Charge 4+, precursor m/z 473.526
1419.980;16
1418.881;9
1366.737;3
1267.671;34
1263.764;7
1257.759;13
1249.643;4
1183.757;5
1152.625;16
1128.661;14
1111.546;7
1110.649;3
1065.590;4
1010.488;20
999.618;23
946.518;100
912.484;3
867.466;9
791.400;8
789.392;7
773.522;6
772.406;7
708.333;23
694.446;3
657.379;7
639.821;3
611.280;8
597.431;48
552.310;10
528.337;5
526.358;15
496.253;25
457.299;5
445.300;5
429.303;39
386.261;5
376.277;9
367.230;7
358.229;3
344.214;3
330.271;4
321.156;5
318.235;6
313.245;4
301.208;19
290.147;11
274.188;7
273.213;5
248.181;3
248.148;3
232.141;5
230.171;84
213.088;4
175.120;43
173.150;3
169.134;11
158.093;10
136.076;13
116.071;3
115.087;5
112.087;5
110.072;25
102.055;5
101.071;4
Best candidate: AK[TMT6plex]PVNSK[TMT6plex]PDSAYR
Assignment confidence: 0.99
Modifications: a TMT 6/10/11-plex tag on K2 and a TMT 6/10/11-plex tag on K7; Theoretical neutral mass: 1890.0729 Da; Bond coverage: 8 of 12; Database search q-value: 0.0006; From protein: Fatty acid CoA ligase Acsl3 (ACSL3, O95573)
Peak labels:
230.171: intact tag
175.120: y(1)
429.303: b(2)
496.253: y(4)
708.333: y(6)
1152.625: y(8)
526.358: b(3)
136.076: Imm-Y
158.093: y(1)-NH3
611.280: y(5)
657.379: internal SK[TMT6plex]PD
112.087: Imm-R-NH3
1183.757: b(7)
321.156: y(2)-NH3
1065.590: y(7)
1249.643: y(9)-NH3

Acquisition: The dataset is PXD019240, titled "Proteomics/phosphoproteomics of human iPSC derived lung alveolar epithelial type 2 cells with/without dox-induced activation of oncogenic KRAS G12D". Taxonomy: Homo sapiens. Recorded for this sample: strain: iPSC line with NKX2-1 GFP and SFTPC tdTomato reporters; material: iPSC-derived alveolar epithelial type 2 cells; genotype: doxycycline-inducible KRAS G12D in AAVS1; extract: whole proteome; tmt mix: doxycycline vs vehicle. Proteins were digested with trypsin. The spectra were recorded on Q Exactive HF-X. Note that fragments of known charge are reported as if singly charged.